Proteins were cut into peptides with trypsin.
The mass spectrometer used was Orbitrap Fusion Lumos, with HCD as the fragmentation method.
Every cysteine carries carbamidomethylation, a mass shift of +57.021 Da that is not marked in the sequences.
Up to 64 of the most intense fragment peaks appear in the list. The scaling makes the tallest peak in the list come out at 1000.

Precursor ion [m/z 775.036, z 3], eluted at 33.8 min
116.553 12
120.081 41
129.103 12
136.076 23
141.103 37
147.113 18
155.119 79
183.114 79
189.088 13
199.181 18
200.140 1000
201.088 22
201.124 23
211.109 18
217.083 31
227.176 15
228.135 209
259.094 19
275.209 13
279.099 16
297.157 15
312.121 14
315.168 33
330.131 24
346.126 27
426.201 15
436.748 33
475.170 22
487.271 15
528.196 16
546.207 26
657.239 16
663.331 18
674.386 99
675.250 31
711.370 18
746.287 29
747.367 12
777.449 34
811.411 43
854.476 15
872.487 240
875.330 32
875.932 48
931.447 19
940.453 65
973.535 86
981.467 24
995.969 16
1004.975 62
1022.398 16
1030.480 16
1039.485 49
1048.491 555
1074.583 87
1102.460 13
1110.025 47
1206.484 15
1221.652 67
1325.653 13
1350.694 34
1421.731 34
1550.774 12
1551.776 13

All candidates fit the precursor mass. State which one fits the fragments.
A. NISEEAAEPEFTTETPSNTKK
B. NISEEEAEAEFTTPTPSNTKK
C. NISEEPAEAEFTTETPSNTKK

Option B, NISEEEAEAEFTTPTPSNTKK.

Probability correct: 99%
Labelled peaks: 147.113 [y1], 275.209 [y2], 674.386 [y6], 872.487 [y8], 436.748 [y8^2], 973.535 [y9], 487.271 [y9^2], 1074.583 [y10], 1221.652 [y11], 1350.694 [y12], 1421.731 [y13], 711.370 [y13^2], 1550.774 [y14], 811.411 [y15^2], 875.932 [y16^2], 940.453 [y17^2], 1004.975 [y18^2], 1048.491 [y19^2], 228.135 [b2], 315.168 [b3], 1102.460 [b10], 129.103 [y1-18], 854.476 [y8-18], 931.447 [y17-18^2], 995.969 [y18-18^2], 1039.485 [y19-18^2], 211.109 [b2-17], 297.157 [b3-18], 426.201 [b4-18], 200.140 [a2], 183.114 [int. IS-18], 189.088 [int. SE-28], 201.088 [int. EA], 201.124 [int. IS], 217.083 [int. SE], 259.094 [int. EE], 312.121 [int. EEA-18], 330.131 [int. EEA], 346.126 [int. SEE], 475.170 [int. SEEE], 120.081 [imm. F], 1551.776 [y14 isotope]